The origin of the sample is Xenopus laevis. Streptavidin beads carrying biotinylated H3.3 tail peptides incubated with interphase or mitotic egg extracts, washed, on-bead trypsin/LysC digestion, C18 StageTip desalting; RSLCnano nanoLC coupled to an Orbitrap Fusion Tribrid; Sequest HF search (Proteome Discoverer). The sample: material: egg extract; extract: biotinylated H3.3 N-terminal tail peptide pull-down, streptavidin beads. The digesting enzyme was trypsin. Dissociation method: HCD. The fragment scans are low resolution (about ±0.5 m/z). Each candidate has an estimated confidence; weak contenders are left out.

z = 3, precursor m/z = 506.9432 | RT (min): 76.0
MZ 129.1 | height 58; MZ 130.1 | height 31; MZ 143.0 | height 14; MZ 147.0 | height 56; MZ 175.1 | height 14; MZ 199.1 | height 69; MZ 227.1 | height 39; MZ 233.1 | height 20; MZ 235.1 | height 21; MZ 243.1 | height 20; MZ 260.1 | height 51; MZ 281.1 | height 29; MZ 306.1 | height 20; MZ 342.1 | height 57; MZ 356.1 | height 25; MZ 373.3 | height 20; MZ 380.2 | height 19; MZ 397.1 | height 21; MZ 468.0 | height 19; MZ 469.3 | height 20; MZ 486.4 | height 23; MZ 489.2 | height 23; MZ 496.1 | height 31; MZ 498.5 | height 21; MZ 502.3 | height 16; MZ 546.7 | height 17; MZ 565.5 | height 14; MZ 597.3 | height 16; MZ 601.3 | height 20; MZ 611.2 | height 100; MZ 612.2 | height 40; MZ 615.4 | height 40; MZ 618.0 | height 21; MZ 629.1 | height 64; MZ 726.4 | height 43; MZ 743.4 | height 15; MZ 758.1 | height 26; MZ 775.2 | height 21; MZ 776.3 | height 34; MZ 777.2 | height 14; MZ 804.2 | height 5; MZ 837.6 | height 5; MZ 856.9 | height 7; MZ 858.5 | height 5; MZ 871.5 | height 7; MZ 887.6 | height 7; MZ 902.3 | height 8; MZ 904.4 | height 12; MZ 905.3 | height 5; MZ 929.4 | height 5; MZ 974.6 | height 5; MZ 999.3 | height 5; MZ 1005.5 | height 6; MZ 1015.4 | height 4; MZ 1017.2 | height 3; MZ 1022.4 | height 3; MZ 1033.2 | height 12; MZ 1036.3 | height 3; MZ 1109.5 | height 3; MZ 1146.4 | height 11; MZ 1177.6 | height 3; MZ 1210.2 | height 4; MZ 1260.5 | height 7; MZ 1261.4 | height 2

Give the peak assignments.
mz,ion
129.1,y1-H2O
147.0,y1
243.1,y2-NH3
260.1,y2
373.3,y3
397.1,b3-H2O
469.3,y4-NH3
486.4,y4
496.1,b4-H2O
597.3,y5-H2O
601.3,a5
611.2,b5-H2O
612.2,b5-H2O iso1
615.4,y5
629.1,b5
743.4,y6
776.3,b6
777.2,b6 iso1
904.4,b7
905.3,b7 iso1
1005.5,y8
1015.4,b8-H2O
1033.2,b8
1146.4,b9
1260.5,y10
1261.4,y10 iso1

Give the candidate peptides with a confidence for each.
1. EERVDFQELLLK - 0.99

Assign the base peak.
Peak at m/z 611.2, assigned b5-H2O: the first 5 residues (EERVD), charge 1+ after loss of water.

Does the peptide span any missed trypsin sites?
1, C-terminal to R3.

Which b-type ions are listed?
b5, b6, b7, b8 and b9.

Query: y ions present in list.
y1, y2, y3, y4, y5, y6, y8 and y10.